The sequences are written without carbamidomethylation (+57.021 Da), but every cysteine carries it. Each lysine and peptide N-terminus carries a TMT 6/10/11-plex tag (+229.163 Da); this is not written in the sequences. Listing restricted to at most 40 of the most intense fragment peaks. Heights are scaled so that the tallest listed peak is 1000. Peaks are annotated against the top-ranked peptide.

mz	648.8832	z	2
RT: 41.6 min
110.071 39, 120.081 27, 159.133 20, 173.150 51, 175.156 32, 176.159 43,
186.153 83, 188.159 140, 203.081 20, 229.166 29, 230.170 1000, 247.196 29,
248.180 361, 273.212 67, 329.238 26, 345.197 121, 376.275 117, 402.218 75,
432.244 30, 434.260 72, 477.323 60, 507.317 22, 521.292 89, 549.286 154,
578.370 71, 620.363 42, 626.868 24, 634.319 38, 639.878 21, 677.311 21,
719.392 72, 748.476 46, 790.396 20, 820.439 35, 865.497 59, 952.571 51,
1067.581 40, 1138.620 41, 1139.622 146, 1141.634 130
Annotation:
mz,ion
376.275,y1
477.323,y2
578.370,y3
748.476,y5
952.571,y7
345.197,b1
402.218,b2
549.286,b3
719.392,b5
820.439,b6
521.292,a3
639.878,precursor-H2O^2
120.081,Imm-F
230.170,whole tag
Proposed peptide: DGFVATTK
Chance of being right: 0.99
Formula: C53[13C]8H99N11[15N]2O17 | Theoretical neutral mass: 1295.7491 Da | Precursor mass error: +2.1 ppm | Intensity explained: 54% | Bonds covered: 6 of 7 | Protein's organism: Oreochromis niloticus

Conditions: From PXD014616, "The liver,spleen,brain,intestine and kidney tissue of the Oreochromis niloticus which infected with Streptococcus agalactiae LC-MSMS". The sample under study is from Oreochromis niloticus niloticus. The sample: fraction: 10. The sample was digested using trypsin. Measured on Q Exactive (HCD).